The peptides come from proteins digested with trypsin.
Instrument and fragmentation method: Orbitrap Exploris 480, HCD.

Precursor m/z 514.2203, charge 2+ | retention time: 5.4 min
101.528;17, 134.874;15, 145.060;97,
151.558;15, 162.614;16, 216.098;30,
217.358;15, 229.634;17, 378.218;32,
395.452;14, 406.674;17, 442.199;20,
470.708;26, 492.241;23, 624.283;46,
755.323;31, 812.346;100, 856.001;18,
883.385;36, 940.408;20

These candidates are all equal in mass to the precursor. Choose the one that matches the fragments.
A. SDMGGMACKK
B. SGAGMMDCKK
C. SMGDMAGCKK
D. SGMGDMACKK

B, sequence SGAGMMDCKK.

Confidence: confident, 99%
Interpreted peaks:
145.060,b2
216.098,b3
378.218,y3
406.674,y7++
442.199,y8++
470.708,y9++
624.283,y5
755.323,y6
812.346,y7
883.385,y8
940.408,y9